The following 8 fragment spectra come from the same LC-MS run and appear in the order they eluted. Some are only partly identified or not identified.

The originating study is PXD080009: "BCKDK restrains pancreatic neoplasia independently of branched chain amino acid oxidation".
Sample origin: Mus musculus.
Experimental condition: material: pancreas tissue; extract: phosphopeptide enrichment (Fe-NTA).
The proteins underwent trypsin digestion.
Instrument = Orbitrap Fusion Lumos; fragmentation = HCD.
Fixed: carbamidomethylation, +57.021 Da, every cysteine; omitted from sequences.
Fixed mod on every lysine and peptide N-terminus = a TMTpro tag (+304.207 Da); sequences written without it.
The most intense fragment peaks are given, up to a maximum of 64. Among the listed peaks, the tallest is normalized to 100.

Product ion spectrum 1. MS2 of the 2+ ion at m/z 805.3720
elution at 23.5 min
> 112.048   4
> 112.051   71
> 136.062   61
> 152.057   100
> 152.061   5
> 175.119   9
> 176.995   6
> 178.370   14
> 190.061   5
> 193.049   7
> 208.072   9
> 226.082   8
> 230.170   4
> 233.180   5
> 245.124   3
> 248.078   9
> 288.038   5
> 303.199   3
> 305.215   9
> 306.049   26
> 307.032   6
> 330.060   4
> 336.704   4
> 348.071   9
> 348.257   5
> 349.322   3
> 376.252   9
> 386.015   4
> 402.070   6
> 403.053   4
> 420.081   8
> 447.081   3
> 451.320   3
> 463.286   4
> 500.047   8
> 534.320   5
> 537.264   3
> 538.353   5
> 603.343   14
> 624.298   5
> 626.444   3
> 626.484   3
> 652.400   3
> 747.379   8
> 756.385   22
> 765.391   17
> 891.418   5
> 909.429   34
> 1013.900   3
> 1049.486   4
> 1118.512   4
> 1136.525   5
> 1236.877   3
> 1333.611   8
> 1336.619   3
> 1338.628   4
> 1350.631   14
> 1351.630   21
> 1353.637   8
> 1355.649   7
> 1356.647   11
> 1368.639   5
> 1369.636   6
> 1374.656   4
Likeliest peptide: ASAS(+79.97)PSTSSTSSR (confidence 0.99)
Molecular formula: C54[13C]7H106N17[15N]2O29P | Calculated monoisotopic mass: 1608.7317 Da | Precursor error: -1.4 ppm | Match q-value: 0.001 | Order taken from the database: P5-T7, S9-S12
Interpreted peaks:
> 112.048   4 [unassigned]
> 112.051   71 [unassigned]
> 136.062   61 [unassigned]
> 152.057   100 [unassigned]
> 152.061   5 [unassigned]
> 175.119   9 [y(1)]
> 176.995   6 [unassigned]
> 178.370   14 [unassigned]
> 190.061   5 [unassigned]
> 193.049   7 [unassigned]
> 208.072   9 [unassigned]
> 226.082   8 [unassigned]
> 230.170   4 [unassigned]
> 233.180   5 [unassigned]
> 245.124   3 [y(2)-NH3]
> 248.078   9 [unassigned]
> 288.038   5 [unassigned]
> 303.199   3 [unassigned]
> 305.215   9 [tag ion]
> 306.049   26 [unassigned]
> 307.032   6 [unassigned]
> 330.060   4 [unassigned]
> 336.704   4 [unassigned]
> 348.071   9 [unassigned]
> 348.257   5 [a(1)]
> 349.322   3 [unassigned]
> 376.252   9 [b(1)]
> 386.015   4 [unassigned]
> 402.070   6 [unassigned]
> 403.053   4 [unassigned]
> 420.081   8 [unassigned]
> 447.081   3 [unassigned]
> 451.320   3 [unassigned]
> 463.286   4 [b(2)]
> 500.047   8 [unassigned]
> 534.320   5 [b(3)]
> 537.264   3 [y(5)]
> 538.353   5 [unassigned]
> 603.343   14 [b(4)-H3PO4]
> 624.298   5 [y(6)]
> 626.444   3 [unassigned]
> 626.484   3 [unassigned]
> 652.400   3 [unassigned]
> 747.379   8 [unassigned]
> 756.385   22 [precursor-H3PO4^2]
> 765.391   17 [unassigned]
> 891.418   5 [y(9)-H2O]
> 909.429   34 [y(9)]
> 1013.900   3 [unassigned]
> 1049.486   4 [y(11)-H3PO4]
> 1118.512   4 [unassigned]
> 1136.525   5 [y(12)-H3PO4]
> 1236.877   3 [unassigned]
> 1333.611   8 [unassigned]
> 1336.619   3 [unassigned]
> 1338.628   4 [unassigned]
> 1350.631   14 [unassigned]
> 1351.630   21 [unassigned]
> 1353.637   8 [unassigned]
> 1355.649   7 [unassigned]
> 1356.647   11 [unassigned]
> 1368.639   5 [unassigned]
> 1369.636   6 [unassigned]
> 1374.656   4 [unassigned]

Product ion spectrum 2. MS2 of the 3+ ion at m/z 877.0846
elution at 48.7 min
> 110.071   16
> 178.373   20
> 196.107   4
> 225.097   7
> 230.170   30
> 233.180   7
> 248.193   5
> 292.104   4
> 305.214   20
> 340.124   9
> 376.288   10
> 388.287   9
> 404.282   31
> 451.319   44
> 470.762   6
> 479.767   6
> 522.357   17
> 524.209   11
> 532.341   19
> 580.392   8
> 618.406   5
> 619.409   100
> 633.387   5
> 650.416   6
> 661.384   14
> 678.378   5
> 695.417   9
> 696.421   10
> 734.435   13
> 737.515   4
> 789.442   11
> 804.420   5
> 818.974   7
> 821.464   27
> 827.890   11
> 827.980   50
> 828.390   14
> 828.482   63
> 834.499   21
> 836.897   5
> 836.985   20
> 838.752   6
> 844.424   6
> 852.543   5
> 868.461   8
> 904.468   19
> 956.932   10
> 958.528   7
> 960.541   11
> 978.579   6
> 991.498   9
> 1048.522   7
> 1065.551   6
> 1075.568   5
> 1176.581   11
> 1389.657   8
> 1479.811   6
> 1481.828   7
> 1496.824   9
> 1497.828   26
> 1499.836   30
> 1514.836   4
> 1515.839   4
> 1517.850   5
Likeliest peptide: VQEQDSGQSGS(+79.97)PSHSDPAK (confidence 0.60); VQEQDSGQS(+79.97)GSPSHSDPAK (confidence 0.20); VQEQDSGQSGSPS(+79.97)HSDPAK (confidence 0.15)
Localization is not certain.
Interpreted peaks under the best match:
> 110.071   16 [imm. H]
> 178.373   20 [unassigned]
> 196.107   4 [unassigned]
> 225.097   7 [internal SH]
> 230.170   30 [unassigned]
> 233.180   7 [unassigned]
> 248.193   5 [unassigned]
> 292.104   4 [unassigned]
> 305.214   20 [tag ion]
> 340.124   9 [internal HSD]
> 376.288   10 [a(1)]
> 388.287   9 [unassigned]
> 404.282   31 [b(1)]
> 451.319   44 [y(1)]
> 470.762   6 [y(6)-H2O^2]
> 479.767   6 [y(6)^2]
> 522.357   17 [y(2)]
> 524.209   11 [internal PSHSD]
> 532.341   19 [b(2)]
> 580.392   8 [unassigned]
> 618.406   5 [unassigned]
> 619.409   100 [y(3)]
> 633.387   5 [a(3)]
> 650.416   6 [unassigned]
> 661.384   14 [b(3)]
> 678.378   5 [unassigned]
> 695.417   9 [unassigned]
> 696.421   10 [unassigned]
> 734.435   13 [y(4)]
> 737.515   4 [unassigned]
> 789.442   11 [b(4)]
> 804.420   5 [unassigned]
> 818.974   7 [unassigned]
> 821.464   27 [y(5)]
> 827.890   11 [unassigned]
> 827.980   50 [unassigned]
> 828.390   14 [unassigned]
> 828.482   63 [unassigned]
> 834.499   21 [unassigned]
> 836.897   5 [unassigned]
> 836.985   20 [unassigned]
> 838.752   6 [unassigned]
> 844.424   6 [precursor-H3PO4^3]
> 852.543   5 [unassigned]
> 868.461   8 [unassigned]
> 904.468   19 [b(5)]
> 956.932   10 [b(16)-H3PO4^2]
> 958.528   7 [y(6)]
> 960.541   11 [unassigned]
> 978.579   6 [unassigned]
> 991.498   9 [b(6)]
> 1048.522   7 [b(7)]
> 1065.551   6 [unassigned]
> 1075.568   5 [unassigned]
> 1176.581   11 [b(8)]
> 1389.657   8 [b(11)-H3PO4]
> 1479.811   6 [unassigned]
> 1481.828   7 [unassigned]
> 1496.824   9 [unassigned]
> 1497.828   26 [unassigned]
> 1499.836   30 [unassigned]
> 1514.836   4 [unassigned]
> 1515.839   4 [unassigned]
> 1517.850   5 [unassigned]

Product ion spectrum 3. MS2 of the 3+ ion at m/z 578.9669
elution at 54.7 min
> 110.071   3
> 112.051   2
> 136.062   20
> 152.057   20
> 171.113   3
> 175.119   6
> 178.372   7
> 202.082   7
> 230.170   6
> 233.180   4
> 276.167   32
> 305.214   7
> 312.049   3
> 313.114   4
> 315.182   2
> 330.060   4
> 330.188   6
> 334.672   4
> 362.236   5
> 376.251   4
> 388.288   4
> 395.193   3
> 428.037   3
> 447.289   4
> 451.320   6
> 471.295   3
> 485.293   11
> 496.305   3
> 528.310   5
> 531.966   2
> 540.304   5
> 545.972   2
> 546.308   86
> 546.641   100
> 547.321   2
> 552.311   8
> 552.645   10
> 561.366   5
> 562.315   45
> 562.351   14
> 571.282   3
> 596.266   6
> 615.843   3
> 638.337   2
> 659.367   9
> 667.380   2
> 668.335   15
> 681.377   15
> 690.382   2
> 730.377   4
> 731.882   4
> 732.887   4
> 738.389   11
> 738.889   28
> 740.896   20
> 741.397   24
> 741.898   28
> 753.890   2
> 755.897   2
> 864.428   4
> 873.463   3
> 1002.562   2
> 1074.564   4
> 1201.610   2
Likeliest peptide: GPSPLGRPPS(+79.97)ETR (confidence 0.80)
Interpreted peaks:
> 110.071   3 [unassigned]
> 112.051   2 [unassigned]
> 136.062   20 [unassigned]
> 152.057   20 [unassigned]
> 171.113   3 [unassigned]
> 175.119   6 [y(1)]
> 178.372   7 [unassigned]
> 202.082   7 [unassigned]
> 230.170   6 [unassigned]
> 233.180   4 [unassigned]
> 276.167   32 [y(2)]
> 305.214   7 [tag ion]
> 312.049   3 [unassigned]
> 313.114   4 [unassigned]
> 315.182   2 [unassigned]
> 330.060   4 [unassigned]
> 330.188   6 [unassigned]
> 334.672   4 [y(6)-H3PO4^2]
> 362.236   5 [b(1)]
> 376.251   4 [unassigned]
> 388.288   4 [unassigned]
> 395.193   3 [unassigned]
> 428.037   3 [unassigned]
> 447.289   4 [unassigned]
> 451.320   6 [unassigned]
> 471.295   3 [unassigned]
> 485.293   11 [b(7)^2]
> 496.305   3 [unassigned]
> 528.310   5 [b(3)-H2O]
> 531.966   2 [unassigned]
> 540.304   5 [unassigned]
> 545.972   2 [unassigned]
> 546.308   86 [precursor-H3PO4^3]
> 546.641   100 [precursor-H3PO4^3 13C]
> 547.321   2 [unassigned]
> 552.311   8 [unassigned]
> 552.645   10 [unassigned]
> 561.366   5 [unassigned]
> 562.315   45 [unassigned]
> 562.351   14 [unassigned]
> 571.282   3 [y(5)-H3PO4]
> 596.266   6 [unassigned]
> 615.843   3 [unassigned]
> 638.337   2 [y(12)-H3PO4^2]
> 659.367   9 [unassigned]
> 667.380   2 [unassigned]
> 668.335   15 [y(6)-H3PO4]
> 681.377   15 [b(11)-H3PO4^2]
> 690.382   2 [unassigned]
> 730.377   4 [unassigned]
> 731.882   4 [unassigned]
> 732.887   4 [unassigned]
> 738.389   11 [unassigned]
> 738.889   28 [unassigned]
> 740.896   20 [unassigned]
> 741.397   24 [unassigned]
> 741.898   28 [unassigned]
> 753.890   2 [unassigned]
> 755.897   2 [unassigned]
> 864.428   4 [unassigned]
> 873.463   3 [unassigned]
> 1002.562   2 [unassigned]
> 1074.564   4 [unassigned]
> 1201.610   2 [unassigned]

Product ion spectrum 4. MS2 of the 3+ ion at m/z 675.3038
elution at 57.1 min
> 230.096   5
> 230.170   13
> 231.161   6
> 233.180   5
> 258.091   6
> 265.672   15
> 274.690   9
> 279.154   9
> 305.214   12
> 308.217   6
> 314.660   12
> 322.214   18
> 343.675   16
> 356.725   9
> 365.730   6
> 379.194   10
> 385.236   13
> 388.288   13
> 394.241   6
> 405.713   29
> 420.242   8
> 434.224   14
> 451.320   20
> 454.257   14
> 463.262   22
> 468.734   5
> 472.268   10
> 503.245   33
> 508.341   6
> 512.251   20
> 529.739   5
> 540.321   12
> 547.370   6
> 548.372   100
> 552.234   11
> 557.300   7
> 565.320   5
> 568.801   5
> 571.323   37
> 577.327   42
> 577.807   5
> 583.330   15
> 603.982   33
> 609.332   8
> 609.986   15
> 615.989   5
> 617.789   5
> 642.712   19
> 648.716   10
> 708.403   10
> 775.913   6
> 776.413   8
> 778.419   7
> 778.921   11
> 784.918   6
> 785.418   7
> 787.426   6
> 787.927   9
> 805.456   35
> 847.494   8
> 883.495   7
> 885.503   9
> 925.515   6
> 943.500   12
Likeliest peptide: RS(+79.97)LS(+79.97)GSS(+79.97)PCPK (confidence 0.60); RS(+79.97)LSGS(+79.97)S(+79.97)PCPK (confidence 0.20); RS(+79.97)LS(+79.97)GS(+79.97)SPCPK (confidence 0.15)
Localization is not certain.
Interpreted peaks under the best match:
> 230.096   5 [unassigned]
> 230.170   13 [unassigned]
> 231.161   6 [b(1)^2]
> 233.180   5 [unassigned]
> 258.091   6 [unassigned]
> 265.672   15 [b(2)-H3PO4^2]
> 274.690   9 [y(2)^2]
> 279.154   9 [unassigned]
> 305.214   12 [tag ion]
> 308.217   6 [unassigned]
> 314.660   12 [b(2)^2]
> 322.214   18 [b(3)-H3PO4^2]
> 343.675   16 [unassigned]
> 356.725   9 [unassigned]
> 365.730   6 [unassigned]
> 379.194   10 [unassigned]
> 385.236   13 [unassigned]
> 388.288   13 [unassigned]
> 394.241   6 [unassigned]
> 405.713   29 [b(4)-H3PO4^2]
> 420.242   8 [unassigned]
> 434.224   14 [b(5)-H3PO4^2]
> 451.320   20 [y(1)]
> 454.257   14 [unassigned]
> 463.262   22 [unassigned]
> 468.734   5 [unassigned]
> 472.268   10 [unassigned]
> 503.245   33 [unassigned]
> 508.341   6 [unassigned]
> 512.251   20 [unassigned]
> 529.739   5 [unassigned]
> 540.321   12 [unassigned]
> 547.370   6 [unassigned]
> 548.372   100 [y(2)]
> 552.234   11 [unassigned]
> 557.300   7 [unassigned]
> 565.320   5 [unassigned]
> 568.801   5 [unassigned]
> 571.323   37 [unassigned]
> 577.327   42 [unassigned]
> 577.807   5 [unassigned]
> 583.330   15 [unassigned]
> 603.982   33 [unassigned]
> 609.332   8 [unassigned]
> 609.986   15 [unassigned]
> 615.989   5 [unassigned]
> 617.789   5 [unassigned]
> 642.712   19 [unassigned]
> 648.716   10 [unassigned]
> 708.403   10 [y(3)]
> 775.913   6 [unassigned]
> 776.413   8 [unassigned]
> 778.419   7 [unassigned]
> 778.921   11 [unassigned]
> 784.918   6 [unassigned]
> 785.418   7 [unassigned]
> 787.426   6 [unassigned]
> 787.927   9 [unassigned]
> 805.456   35 [y(4)]
> 847.494   8 [unassigned]
> 883.495   7 [unassigned]
> 885.503   9 [unassigned]
> 925.515   6 [unassigned]
> 943.500   12 [unassigned]

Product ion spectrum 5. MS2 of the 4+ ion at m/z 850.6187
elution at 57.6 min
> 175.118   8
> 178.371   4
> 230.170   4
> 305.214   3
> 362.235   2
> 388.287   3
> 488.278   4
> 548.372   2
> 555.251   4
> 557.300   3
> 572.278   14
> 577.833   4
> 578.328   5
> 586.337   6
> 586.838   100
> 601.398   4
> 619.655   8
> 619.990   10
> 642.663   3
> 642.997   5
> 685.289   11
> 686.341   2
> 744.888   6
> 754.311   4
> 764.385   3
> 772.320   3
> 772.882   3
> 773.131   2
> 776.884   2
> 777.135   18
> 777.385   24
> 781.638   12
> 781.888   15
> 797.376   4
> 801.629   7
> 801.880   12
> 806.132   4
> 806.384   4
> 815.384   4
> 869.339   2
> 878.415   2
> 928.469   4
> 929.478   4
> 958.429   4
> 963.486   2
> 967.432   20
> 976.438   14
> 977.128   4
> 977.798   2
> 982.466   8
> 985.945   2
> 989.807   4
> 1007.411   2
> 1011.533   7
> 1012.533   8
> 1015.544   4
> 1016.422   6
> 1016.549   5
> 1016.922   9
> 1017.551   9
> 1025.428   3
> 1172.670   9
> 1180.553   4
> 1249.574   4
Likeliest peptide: GGS(+79.97)S(+79.97)EELHDS(+79.97)PRDNSDPAKPGNER (confidence 0.75)
Interpreted peaks:
> 175.118   8 [y(1)]
> 178.371   4 [unassigned]
> 230.170   4 [unassigned]
> 305.214   3 [tag ion]
> 362.235   2 [b(1)]
> 388.287   3 [unassigned]
> 488.278   4 [b(3)-H3PO4]
> 548.372   2 [unassigned]
> 555.251   4 [y(5)-NH3]
> 557.300   3 [unassigned]
> 572.278   14 [y(5)]
> 577.833   4 [y(8)-H2O^2]
> 578.328   5 [y(8)-NH3^2]
> 586.337   6 [unassigned]
> 586.838   100 [y(8)^2]
> 601.398   4 [internal PAK]
> 619.655   8 [y(14)^3]
> 619.990   10 [y(14)^3 13C]
> 642.663   3 [unassigned]
> 642.997   5 [unassigned]
> 685.289   11 [internal PRDNSD]
> 686.341   2 [unassigned]
> 744.888   6 [y(11)^2]
> 754.311   4 [unassigned]
> 764.385   3 [unassigned]
> 772.320   3 [unassigned]
> 772.882   3 [unassigned]
> 773.131   2 [unassigned]
> 776.884   2 [unassigned]
> 777.135   18 [unassigned]
> 777.385   24 [unassigned]
> 781.638   12 [unassigned]
> 781.888   15 [unassigned]
> 797.376   4 [unassigned]
> 801.629   7 [unassigned]
> 801.880   12 [unassigned]
> 806.132   4 [unassigned]
> 806.384   4 [unassigned]
> 815.384   4 [unassigned]
> 869.339   2 [unassigned]
> 878.415   2 [unassigned]
> 928.469   4 [unassigned]
> 929.478   4 [unassigned]
> 958.429   4 [unassigned]
> 963.486   2 [y(15)-H3PO4^2]
> 967.432   20 [unassigned]
> 976.438   14 [unassigned]
> 977.128   4 [unassigned]
> 977.798   2 [unassigned]
> 982.466   8 [unassigned]
> 985.945   2 [unassigned]
> 989.807   4 [unassigned]
> 1007.411   2 [unassigned]
> 1011.533   7 [unassigned]
> 1012.533   8 [unassigned]
> 1015.544   4 [unassigned]
> 1016.422   6 [unassigned]
> 1016.549   5 [unassigned]
> 1016.922   9 [unassigned]
> 1017.551   9 [unassigned]
> 1025.428   3 [unassigned]
> 1172.670   9 [y(8)]
> 1180.553   4 [unassigned]
> 1249.574   4 [unassigned]

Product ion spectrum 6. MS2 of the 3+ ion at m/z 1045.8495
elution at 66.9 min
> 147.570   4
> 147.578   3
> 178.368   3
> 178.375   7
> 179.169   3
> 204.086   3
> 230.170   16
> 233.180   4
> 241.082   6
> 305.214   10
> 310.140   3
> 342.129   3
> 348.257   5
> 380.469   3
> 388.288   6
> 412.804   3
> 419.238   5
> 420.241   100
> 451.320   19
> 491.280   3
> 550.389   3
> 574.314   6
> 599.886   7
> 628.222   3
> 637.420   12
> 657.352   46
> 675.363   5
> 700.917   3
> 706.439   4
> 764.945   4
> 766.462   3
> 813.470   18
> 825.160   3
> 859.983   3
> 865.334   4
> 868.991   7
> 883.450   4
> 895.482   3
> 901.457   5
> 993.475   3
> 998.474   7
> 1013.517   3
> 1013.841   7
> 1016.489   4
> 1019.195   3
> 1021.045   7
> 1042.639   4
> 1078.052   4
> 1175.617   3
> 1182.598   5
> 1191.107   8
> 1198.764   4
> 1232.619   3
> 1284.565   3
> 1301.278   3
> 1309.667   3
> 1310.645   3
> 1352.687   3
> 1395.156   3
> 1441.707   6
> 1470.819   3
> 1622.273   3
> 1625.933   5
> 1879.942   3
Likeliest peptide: DPGT(+79.97)PEN(+0.98)GNDQPQSDKESVK (confidence 0.85)
Molecular formula: C110[13C]21H211N28[15N]6O51P | Calculated monoisotopic mass: 3134.5227 Da | Precursor error: +1.3 ppm | Order taken from the database: P2-G3, P5-E6, N7-Q11, S14-D15
Interpreted peaks:
> 147.570   4 [unassigned]
> 147.578   3 [unassigned]
> 178.368   3 [unassigned]
> 178.375   7 [unassigned]
> 179.169   3 [unassigned]
> 204.086   3 [unassigned]
> 230.170   16 [unassigned]
> 233.180   4 [unassigned]
> 241.082   6 [unassigned]
> 305.214   10 [tag ion]
> 310.140   3 [unassigned]
> 342.129   3 [internal PEN(+0.98)]
> 348.257   5 [unassigned]
> 380.469   3 [unassigned]
> 388.288   6 [unassigned]
> 412.804   3 [unassigned]
> 419.238   5 [unassigned]
> 420.241   100 [b(1)]
> 451.320   19 [y(1)]
> 491.280   3 [unassigned]
> 550.389   3 [y(2)]
> 574.314   6 [b(3)]
> 599.886   7 [y(5)^2]
> 628.222   3 [internal PEN(+0.98)GND]
> 637.420   12 [y(3)]
> 657.352   46 [b(4)-H3PO4]
> 675.363   5 [unassigned]
> 700.917   3 [y(7)^2]
> 706.439   4 [unassigned]
> 764.945   4 [y(8)^2]
> 766.462   3 [y(4)]
> 813.470   18 [y(9)^2]
> 825.160   3 [unassigned]
> 859.983   3 [unassigned]
> 865.334   4 [unassigned]
> 868.991   7 [y(10)-NH3^2]
> 883.450   4 [b(6)-H3PO4]
> 895.482   3 [unassigned]
> 901.457   5 [unassigned]
> 993.475   3 [unassigned]
> 998.474   7 [b(7)-H3PO4]
> 1013.517   3 [unassigned]
> 1013.841   7 [unassigned]
> 1016.489   4 [unassigned]
> 1019.195   3 [unassigned]
> 1021.045   7 [unassigned]
> 1042.639   4 [unassigned]
> 1078.052   4 [y(14)^2]
> 1175.617   3 [unassigned]
> 1182.598   5 [y(16)-NH3^2]
> 1191.107   8 [y(16)^2]
> 1198.764   4 [y(5)]
> 1232.619   3 [y(17)-H3PO4^2]
> 1284.565   3 [b(10)-H3PO4]
> 1301.278   3 [unassigned]
> 1309.667   3 [y(19)-H3PO4^2]
> 1310.645   3 [unassigned]
> 1352.687   3 [unassigned]
> 1395.156   3 [unassigned]
> 1441.707   6 [unassigned]
> 1470.819   3 [unassigned]
> 1622.273   3 [unassigned]
> 1625.933   5 [y(9)]
> 1879.942   3 [unassigned]

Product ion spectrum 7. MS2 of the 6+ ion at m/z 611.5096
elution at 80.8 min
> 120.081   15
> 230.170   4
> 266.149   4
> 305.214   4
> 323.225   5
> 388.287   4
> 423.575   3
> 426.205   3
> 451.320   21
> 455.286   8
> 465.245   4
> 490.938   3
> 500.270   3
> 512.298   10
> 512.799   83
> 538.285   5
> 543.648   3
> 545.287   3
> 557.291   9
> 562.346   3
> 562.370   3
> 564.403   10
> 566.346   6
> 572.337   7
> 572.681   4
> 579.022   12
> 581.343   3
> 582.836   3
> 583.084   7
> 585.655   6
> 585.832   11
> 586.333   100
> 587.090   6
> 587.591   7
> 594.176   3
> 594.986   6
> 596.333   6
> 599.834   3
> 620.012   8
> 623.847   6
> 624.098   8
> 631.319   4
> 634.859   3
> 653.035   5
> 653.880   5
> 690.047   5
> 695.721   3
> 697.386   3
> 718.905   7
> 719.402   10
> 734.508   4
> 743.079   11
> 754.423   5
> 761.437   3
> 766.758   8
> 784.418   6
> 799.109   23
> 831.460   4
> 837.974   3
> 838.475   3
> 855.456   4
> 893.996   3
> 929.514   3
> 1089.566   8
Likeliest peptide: GDKDFPPAAAQVAHQKPHASMDK at M+1 (confidence 0.99)
Molecular formula: C138[13C]28H264N36[15N]8O45S | Calculated monoisotopic mass: 3662.0145 Da | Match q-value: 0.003 | Order taken from the database: G1-K3, H14-Q15, P17-H18
Interpreted peaks:
> 120.081   15 [imm. F]
> 230.170   4 [unassigned]
> 266.149   4 [internal PPA]
> 305.214   4 [tag ion]
> 323.225   5 [unassigned]
> 388.287   4 [unassigned]
> 423.575   3 [unassigned]
> 426.205   3 [unassigned]
> 451.320   21 [y(1)]
> 455.286   8 [b(3)^2]
> 465.245   4 [unassigned]
> 490.938   3 [unassigned]
> 500.270   3 [unassigned]
> 512.298   10 [unassigned]
> 512.799   83 [b(4)^2]
> 538.285   5 [unassigned]
> 543.648   3 [unassigned]
> 545.287   3 [y(7)^2]
> 557.291   9 [unassigned]
> 562.346   3 [unassigned]
> 562.370   3 [unassigned]
> 564.403   10 [unassigned]
> 566.346   6 [y(2)]
> 572.337   7 [unassigned]
> 572.681   4 [unassigned]
> 579.022   12 [unassigned]
> 581.343   3 [unassigned]
> 582.836   3 [unassigned]
> 583.084   7 [unassigned]
> 585.655   6 [unassigned]
> 585.832   11 [unassigned]
> 586.333   100 [b(5)^2]
> 587.090   6 [unassigned]
> 587.591   7 [unassigned]
> 594.176   3 [unassigned]
> 594.986   6 [unassigned]
> 596.333   6 [y(10)^3]
> 599.834   3 [unassigned]
> 620.012   8 [y(11)^3]
> 623.847   6 [unassigned]
> 624.098   8 [unassigned]
> 631.319   4 [unassigned]
> 634.859   3 [b(6)^2]
> 653.035   5 [y(12)^3]
> 653.880   5 [unassigned]
> 690.047   5 [unassigned]
> 695.721   3 [y(13)^3]
> 697.386   3 [y(3)]
> 718.905   7 [b(8)^2]
> 719.402   10 [y(14)^3]
> 734.508   4 [unassigned]
> 743.079   11 [y(15)^3]
> 754.423   5 [b(9)^2]
> 761.437   3 [y(8)^2]
> 766.758   8 [y(16)^3]
> 784.418   6 [y(4)]
> 799.109   23 [y(17)^3]
> 831.460   4 [y(18)^3]
> 837.974   3 [unassigned]
> 838.475   3 [unassigned]
> 855.456   4 [y(5)]
> 893.996   3 [y(10)^2]
> 929.514   3 [y(11)^2]
> 1089.566   8 [y(7)]

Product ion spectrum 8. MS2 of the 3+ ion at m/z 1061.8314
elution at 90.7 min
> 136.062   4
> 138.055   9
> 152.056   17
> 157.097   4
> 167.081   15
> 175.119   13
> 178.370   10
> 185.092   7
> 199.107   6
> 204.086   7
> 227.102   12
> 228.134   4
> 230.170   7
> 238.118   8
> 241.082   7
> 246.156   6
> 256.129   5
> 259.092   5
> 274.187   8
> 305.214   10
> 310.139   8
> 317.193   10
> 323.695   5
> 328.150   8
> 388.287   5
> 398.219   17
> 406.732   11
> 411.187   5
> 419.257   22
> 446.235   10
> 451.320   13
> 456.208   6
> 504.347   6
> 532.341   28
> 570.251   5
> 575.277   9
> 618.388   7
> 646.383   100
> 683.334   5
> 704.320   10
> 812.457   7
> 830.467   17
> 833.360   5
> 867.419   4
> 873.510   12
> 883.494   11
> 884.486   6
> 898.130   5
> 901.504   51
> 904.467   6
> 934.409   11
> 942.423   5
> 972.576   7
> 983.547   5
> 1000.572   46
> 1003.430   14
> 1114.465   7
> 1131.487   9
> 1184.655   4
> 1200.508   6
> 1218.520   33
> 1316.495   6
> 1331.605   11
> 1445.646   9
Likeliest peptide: NLNPSAVPSPETQNLSQS(+79.97)TEEEEAAR at M+1 (confidence 0.95)
Molecular formula: C122[13C]7H210N35[15N]2O54P | Calculated monoisotopic mass: 3181.4737 Da | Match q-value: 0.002 | Order taken from the database: P4-S5, P8-S9, P10-L15, S16-S18
Interpreted peaks:
> 136.062   4 [unassigned]
> 138.055   9 [unassigned]
> 152.056   17 [unassigned]
> 157.097   4 [internal PS-CO]
> 167.081   15 [internal PS-H2O]
> 175.119   13 [y(1)]
> 178.370   10 [unassigned]
> 185.092   7 [internal PS]
> 199.107   6 [internal PE-CO]
> 204.086   7 [unassigned]
> 227.102   12 [internal PE]
> 228.134   4 [internal LN]
> 230.170   7 [unassigned]
> 238.118   8 [internal PSA-H2O]
> 241.082   7 [internal EE-H2O]
> 246.156   6 [y(2)]
> 256.129   5 [internal PSA]
> 259.092   5 [internal EE]
> 274.187   8 [unassigned]
> 305.214   10 [tag ion]
> 310.139   8 [internal PET-H2O]
> 317.193   10 [y(3)]
> 323.695   5 [unassigned]
> 328.150   8 [internal PET]
> 388.287   5 [unassigned]
> 398.219   17 [unassigned]
> 406.732   11 [unassigned]
> 411.187   5 [internal PSPE]
> 419.257   22 [b(1)]
> 446.235   10 [y(4)]
> 451.320   13 [unassigned]
> 456.208   6 [internal PETQ]
> 504.347   6 [a(2)]
> 532.341   28 [b(2)]
> 570.251   5 [internal PETQN]
> 575.277   9 [y(5)]
> 618.388   7 [a(3)]
> 646.383   100 [b(3)]
> 683.334   5 [internal PETQNL]
> 704.320   10 [y(6)]
> 812.457   7 [b(5)-H2O]
> 830.467   17 [b(5)]
> 833.360   5 [y(7)]
> 867.419   4 [unassigned]
> 873.510   12 [a(6)]
> 883.494   11 [b(6)-H2O]
> 884.486   6 [b(6)-NH3]
> 898.130   5 [unassigned]
> 901.504   51 [b(6)]
> 904.467   6 [unassigned]
> 934.409   11 [y(8)]
> 942.423   5 [unassigned]
> 972.576   7 [a(7)]
> 983.547   5 [b(7)-NH3]
> 1000.572   46 [b(7)]
> 1003.430   14 [y(9)-H3PO4]
> 1114.465   7 [unassigned]
> 1131.487   9 [y(10)-H3PO4]
> 1184.655   4 [b(9)]
> 1200.508   6 [unassigned]
> 1218.520   33 [y(11)-H3PO4]
> 1316.495   6 [y(11)]
> 1331.605   11 [y(12)-H3PO4]
> 1445.646   9 [y(13)-H3PO4]